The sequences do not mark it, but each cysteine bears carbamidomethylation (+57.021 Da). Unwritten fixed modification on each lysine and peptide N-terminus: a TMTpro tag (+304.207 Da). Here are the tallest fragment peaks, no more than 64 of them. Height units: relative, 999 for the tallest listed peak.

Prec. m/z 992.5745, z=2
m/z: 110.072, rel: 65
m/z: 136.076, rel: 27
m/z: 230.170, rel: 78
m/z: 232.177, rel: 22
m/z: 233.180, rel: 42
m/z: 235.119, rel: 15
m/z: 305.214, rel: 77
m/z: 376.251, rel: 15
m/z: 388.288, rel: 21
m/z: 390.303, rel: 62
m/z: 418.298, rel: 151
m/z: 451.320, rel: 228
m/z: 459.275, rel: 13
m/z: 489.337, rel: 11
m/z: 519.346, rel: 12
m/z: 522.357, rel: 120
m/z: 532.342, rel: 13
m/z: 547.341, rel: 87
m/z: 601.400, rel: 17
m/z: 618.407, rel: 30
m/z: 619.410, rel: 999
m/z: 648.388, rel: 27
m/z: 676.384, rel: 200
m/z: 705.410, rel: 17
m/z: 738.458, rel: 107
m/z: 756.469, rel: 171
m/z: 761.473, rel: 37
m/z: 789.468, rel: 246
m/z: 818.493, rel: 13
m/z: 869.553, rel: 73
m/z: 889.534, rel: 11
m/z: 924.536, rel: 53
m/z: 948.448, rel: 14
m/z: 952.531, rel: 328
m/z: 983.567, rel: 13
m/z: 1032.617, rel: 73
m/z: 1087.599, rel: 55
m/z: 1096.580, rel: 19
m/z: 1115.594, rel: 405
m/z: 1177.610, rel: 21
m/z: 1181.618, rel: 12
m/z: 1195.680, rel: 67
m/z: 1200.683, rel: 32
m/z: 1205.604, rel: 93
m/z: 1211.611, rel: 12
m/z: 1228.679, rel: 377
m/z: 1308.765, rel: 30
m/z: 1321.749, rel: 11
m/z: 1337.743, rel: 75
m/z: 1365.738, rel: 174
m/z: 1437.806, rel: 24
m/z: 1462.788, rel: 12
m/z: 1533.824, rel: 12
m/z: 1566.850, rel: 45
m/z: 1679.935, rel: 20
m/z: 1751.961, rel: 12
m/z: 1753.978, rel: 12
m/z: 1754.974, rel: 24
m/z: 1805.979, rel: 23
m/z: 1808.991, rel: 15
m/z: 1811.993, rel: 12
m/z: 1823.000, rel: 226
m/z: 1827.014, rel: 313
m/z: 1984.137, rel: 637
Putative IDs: {"IEELYYLHPAK": "99%"}
Modifications: only the fixed ones
Formula: C82[13C]14H148N16[15N]4O24
Calculated monoisotopic mass: 1983.1326 Da
Error: +0.9 ppm
Matched intensity: 82%
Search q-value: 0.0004
From protein: NADH dehydrogenase [ubiquinone] 1 alpha subcomplex subunit 13 (NDUFA13, A0A9F2QZF5)
Protein's organism: Python bivittatus
Assignments: Imm-H = 110.072; Imm-Y = 136.076; int HP = 235.119; tag ion = 305.214; a1 = 390.303; b1 = 418.298; y1 = 451.320; a2 = 519.346; y2 = 522.357; b2 = 547.341; y3-H2O = 601.400; y3 = 619.410; a3 = 648.388; b3 = 676.384; y4-H2O = 738.458; y4 = 756.469; a4 = 761.473; b4 = 789.468; y5 = 869.553; a5 = 924.536; b5 = 952.531; precursor-H2O^2 = 983.567; y6 = 1032.617; a6 = 1087.599; b6 = 1115.594; y7 = 1195.680; a7 = 1200.683; b7 = 1228.679; y8 = 1308.765; a8 = 1337.743; b8 = 1365.738; y9 = 1437.806; b9 = 1462.788; b10 = 1533.824; y10 = 1566.850; precursor = 1984.137

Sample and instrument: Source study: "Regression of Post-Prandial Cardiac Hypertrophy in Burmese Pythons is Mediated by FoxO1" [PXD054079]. The sample was obtained from Python bivittatus. Recorded for this sample: material: heart ventricle tissue; mixed: pooled feeding timepoints (TMT multiplex). The protein sample was treated with trypsin for digestion. Acquisition was done on Q Exactive HF-X. The software merged each recognised isotope cluster into one peak at charge 1.